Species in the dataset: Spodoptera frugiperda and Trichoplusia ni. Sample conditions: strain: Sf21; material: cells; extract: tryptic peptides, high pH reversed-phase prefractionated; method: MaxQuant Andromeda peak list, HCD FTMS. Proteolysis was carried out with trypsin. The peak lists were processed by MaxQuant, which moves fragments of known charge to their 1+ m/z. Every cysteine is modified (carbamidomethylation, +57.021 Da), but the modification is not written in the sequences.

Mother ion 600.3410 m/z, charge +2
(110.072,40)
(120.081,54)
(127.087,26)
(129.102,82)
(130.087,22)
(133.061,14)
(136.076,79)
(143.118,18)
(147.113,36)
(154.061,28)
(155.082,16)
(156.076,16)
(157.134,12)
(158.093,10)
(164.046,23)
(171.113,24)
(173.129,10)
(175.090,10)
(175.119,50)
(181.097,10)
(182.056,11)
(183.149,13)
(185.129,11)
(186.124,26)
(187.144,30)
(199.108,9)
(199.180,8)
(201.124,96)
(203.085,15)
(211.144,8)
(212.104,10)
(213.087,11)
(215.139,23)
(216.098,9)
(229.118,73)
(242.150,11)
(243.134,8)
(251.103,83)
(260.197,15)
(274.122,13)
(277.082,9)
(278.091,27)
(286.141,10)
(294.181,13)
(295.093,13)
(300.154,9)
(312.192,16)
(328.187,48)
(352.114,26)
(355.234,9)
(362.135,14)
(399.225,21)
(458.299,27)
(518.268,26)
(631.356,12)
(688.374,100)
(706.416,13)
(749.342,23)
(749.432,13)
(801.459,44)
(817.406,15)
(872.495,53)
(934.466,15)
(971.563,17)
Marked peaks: y1 175.119, y4 518.268, y5 631.356, y6 688.374, y7 801.459, y8 872.495, y9 971.563, b2 229.118, b3 328.187, b4 399.225, y1-NH3 158.093, a2 201.124, internal ALG 242.150, internal ALGI 355.234
ID: DIVALGITNQR
Conf.: high
Calculated monoisotopic mass: 1198.6670 Da | Precursor error: +0.4 ppm | Explained intensity: 35% | Cleavages seen: 7 of 10 | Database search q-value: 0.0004 | Termini: one end was not made by the enzyme | Order not shown by the fragments: D1-I2, T8-Q10